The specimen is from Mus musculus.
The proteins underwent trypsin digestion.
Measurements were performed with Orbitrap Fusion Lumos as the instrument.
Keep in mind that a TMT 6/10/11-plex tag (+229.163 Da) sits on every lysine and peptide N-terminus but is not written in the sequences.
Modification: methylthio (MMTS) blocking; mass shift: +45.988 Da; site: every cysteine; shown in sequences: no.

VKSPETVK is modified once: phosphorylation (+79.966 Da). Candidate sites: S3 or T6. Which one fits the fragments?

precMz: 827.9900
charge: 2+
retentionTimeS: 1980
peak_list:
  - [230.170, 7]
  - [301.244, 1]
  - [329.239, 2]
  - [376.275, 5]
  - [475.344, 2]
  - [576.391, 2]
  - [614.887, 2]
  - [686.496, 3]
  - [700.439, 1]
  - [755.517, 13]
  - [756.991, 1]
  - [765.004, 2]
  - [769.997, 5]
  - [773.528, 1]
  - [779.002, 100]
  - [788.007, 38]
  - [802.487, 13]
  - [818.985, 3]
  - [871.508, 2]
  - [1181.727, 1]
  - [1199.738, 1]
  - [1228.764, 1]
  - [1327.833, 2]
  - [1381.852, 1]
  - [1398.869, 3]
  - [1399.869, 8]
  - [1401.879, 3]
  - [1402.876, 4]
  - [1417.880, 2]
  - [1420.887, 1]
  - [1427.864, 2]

Judged by y3 at 576.391 and y5 at 802.487, the fit is to S3 and not to T6. The modification is located at S3, i.e. VKS(ph)PETVK.

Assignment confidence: 0.99
Ions assigned:
mz,ion
779.002,parent-H3PO4 2+
755.517,b3-H3PO4
802.487,y5
230.170,whole tag
376.275,y1
686.496,b2
818.985,parent-H2O 2+
576.391,y3
614.887,y7-H3PO4 2+
329.239,b1
871.508,y6-H3PO4
475.344,y2
1228.764,y7-H3PO4
1181.727,b7-H3PO4
301.244,a1